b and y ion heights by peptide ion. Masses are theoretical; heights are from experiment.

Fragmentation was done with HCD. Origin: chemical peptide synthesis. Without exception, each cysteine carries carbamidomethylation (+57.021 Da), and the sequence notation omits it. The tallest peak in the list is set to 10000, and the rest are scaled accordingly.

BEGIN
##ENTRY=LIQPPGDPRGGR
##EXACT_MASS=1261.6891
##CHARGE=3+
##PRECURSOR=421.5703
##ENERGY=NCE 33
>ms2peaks
175.119 200 y(1)
227.175 400 b(2)
271.662 10000 y(5)++
289.162 300 y(3)
355.234 100 b(3)
406.212 1300 y(8)++
454.738 2200 y(9)++
518.768 200 y(10)++
542.316 1100 y(5)
811.417 300 y(8)
END

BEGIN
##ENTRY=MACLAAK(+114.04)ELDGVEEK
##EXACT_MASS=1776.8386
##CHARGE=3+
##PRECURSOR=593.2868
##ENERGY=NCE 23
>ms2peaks
147.113 400 y(1)
203.085 2200 b(2)
276.155 700 y(2)
363.116 1899 b(3)
405.198 600 y(3)
476.200 600 b(4)
495.231 500 b(8)++
504.266 200 y(4)
547.237 1100 b(5)
551.773 400 b(9)++
561.288 2000 y(5)
580.793 1700 y(9)++
609.286 700 b(10)++
616.312 2300 y(10)++
618.274 1000 b(6)
651.830 3201 y(11)++
676.315 3701 y(6)
708.372 3701 y(12)++
751.853 300 b(13)++
788.388 10000 y(13)++
789.399 3999 y(7)
823.906 7002 y(14)++
860.412 200 b(7)
918.441 2300 y(8)
989.454 600 b(8)
1231.616 400 y(10)
1302.654 200 y(11)
END

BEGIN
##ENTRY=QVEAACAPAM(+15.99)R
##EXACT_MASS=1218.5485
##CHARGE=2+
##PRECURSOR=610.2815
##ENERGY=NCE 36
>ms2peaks
175.119 3333 y(1)
228.134 4358 b(2)
357.177 2307 b(3)
361.160 513 y(6)++
428.214 513 b(4)
490.244 10000 y(4)
561.281 6152 y(5)
721.312 7178 y(6)
792.349 4614 y(7)
863.386 4102 y(8)
992.429 5386 y(9)
1091.497 513 y(10)
END